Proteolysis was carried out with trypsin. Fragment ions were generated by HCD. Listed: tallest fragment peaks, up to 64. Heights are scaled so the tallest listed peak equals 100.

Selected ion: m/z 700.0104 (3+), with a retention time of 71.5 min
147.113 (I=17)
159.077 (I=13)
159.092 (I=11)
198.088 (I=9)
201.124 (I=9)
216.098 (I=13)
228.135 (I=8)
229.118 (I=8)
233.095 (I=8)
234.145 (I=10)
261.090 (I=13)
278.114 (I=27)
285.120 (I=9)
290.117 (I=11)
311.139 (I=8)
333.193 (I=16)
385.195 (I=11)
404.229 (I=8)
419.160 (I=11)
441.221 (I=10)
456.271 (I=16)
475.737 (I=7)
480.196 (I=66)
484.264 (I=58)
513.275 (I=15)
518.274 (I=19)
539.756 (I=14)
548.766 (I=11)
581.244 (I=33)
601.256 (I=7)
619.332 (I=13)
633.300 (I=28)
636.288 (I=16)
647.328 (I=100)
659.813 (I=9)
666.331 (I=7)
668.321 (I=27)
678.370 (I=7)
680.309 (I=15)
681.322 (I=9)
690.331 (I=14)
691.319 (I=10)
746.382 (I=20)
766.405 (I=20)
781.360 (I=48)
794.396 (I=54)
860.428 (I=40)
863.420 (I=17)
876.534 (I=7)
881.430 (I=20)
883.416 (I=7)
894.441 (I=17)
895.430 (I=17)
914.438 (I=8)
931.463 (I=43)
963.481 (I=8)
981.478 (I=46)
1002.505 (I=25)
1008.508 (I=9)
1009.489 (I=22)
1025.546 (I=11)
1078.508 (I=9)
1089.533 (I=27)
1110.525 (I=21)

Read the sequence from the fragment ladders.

Precursor m/z 700.0104, charge 3+, neutral mass 2097.009 Da.

y ions read from the C-terminal end; the starting point is water plus a proton (19.018):
y1 147.113: +128.095 = K
y2 333.193: +186.080 = W
y3 404.229: +71.036 = A
y4 518.274: +114.045 = N
y5 633.300: +115.026 = D
y6 746.382: +113.082 = L/I
y7 860.428: +114.046 = N
y8 931.463: +71.035 = A
y9 1002.505: +71.042 = A
y10 1089.533: +87.028 = S
The last y ion falls 1008.48 short of MH+, which corresponds to a stretch of undetermined residues

b series, N-terminal end first, starting from the mass of a proton (1.007):
b 385.195: +384.188 = a stretch of undetermined residues
b 484.264: +99.069 = V
b 647.328: +163.064 = Y
b 794.396: +147.068 = F
b 881.430: +87.034 = S
b 1009.489: +128.059 = Q

Result: [384.188 Da]VYFSQSAANLDNAWK, incomplete where a mass is shown. Leu and Ile weigh the same, so both are written L.

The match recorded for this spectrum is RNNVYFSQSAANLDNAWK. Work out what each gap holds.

384.188: RNN, 384.187 by calculation
Whole peptide: calculated 2097.003 Da, measured 2097.009.

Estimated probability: 99%
Annotated peaks:
147.113 → y1
159.077 → SA internal
159.092 → imm W
198.088 → SQ-H2O internal
201.124 → LD-CO internal
216.098 → SQ internal
228.135 → NL internal
229.118 → LD internal
311.139 → YF internal
333.193 → y2
385.195 → b3
404.229 → y3
441.221 → b7²⁺
456.271 → a4
484.264 → b4
518.274 → y4
539.756 → b9-H2O²⁺
548.766 → b9²⁺
619.332 → a5
633.300 → y5
647.328 → b5
746.382 → y6
766.405 → a6
794.396 → b6
860.428 → y7
863.420 → b7-H2O
881.430 → b7
883.416 → b16²⁺
914.438 → y16²⁺
931.463 → y8
1002.505 → y9
1009.489 → b8
1078.508 → b9-H2O
1089.533 → y10